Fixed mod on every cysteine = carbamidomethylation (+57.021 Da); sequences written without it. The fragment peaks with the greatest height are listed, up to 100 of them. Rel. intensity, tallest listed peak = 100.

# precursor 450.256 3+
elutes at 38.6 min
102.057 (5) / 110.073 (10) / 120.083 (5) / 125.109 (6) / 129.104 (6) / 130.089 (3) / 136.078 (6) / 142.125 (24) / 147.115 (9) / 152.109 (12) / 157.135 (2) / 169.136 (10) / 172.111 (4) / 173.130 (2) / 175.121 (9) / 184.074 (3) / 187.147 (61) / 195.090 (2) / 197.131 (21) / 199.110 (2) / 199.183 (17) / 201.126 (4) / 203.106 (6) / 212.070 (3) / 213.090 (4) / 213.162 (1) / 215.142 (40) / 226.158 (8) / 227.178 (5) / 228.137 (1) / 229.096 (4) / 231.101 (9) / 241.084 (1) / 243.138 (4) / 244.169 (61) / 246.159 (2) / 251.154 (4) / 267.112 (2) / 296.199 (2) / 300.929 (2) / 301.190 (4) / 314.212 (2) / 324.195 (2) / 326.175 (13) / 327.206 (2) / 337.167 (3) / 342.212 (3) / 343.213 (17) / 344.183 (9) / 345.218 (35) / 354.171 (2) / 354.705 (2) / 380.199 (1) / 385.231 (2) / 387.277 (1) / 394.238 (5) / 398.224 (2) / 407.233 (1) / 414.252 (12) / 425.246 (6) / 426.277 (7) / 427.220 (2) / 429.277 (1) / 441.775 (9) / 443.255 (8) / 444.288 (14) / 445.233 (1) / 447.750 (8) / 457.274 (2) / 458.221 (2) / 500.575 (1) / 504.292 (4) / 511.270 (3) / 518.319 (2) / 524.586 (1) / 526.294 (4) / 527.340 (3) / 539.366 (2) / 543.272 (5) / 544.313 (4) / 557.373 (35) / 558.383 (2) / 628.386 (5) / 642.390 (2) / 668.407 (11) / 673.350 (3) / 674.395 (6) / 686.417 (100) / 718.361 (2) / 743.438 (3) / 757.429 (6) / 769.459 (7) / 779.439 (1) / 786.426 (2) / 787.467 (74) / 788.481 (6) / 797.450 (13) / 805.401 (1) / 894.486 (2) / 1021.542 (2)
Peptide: NNILHETIAPAR
ID confidence: good, 90%
Next best: n/a
Elemental formula: C58H97N19O18
Monoisotopic mass: 1347.7259 Da
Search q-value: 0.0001
Measured neutral mass: 1347.746 Da
Peak assignments: y(1) 175.121, y(2) 246.159, y(3) 343.213, y(3)++ 172.111, y(4) 414.252, y(5) 527.340, y(6) 628.386, y(7) 757.429, y(8) 894.486, y(8)++ 447.750, y(9)++ 504.292, b(2) 229.096, b(2)-NH3 212.070, b(7)-NH3 805.401, imm. E 102.057, imm. H 110.073
Likely co-fragmented peptide: LTELVTPK, charge 2, m/z 450.78; its peaks: y(1) 147.115, b(2) 215.142, y(2) 244.169, y(3) 345.218, y(4) 444.288, b(4) 457.274, y(5) 557.373, y(6) 686.417, y(7) 787.467

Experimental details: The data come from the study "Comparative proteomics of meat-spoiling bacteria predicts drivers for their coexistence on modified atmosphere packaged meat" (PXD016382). Digestion of the proteins employed trypsin. Instrument used: Q Exactive HF-X. Fragmentation used: HCD.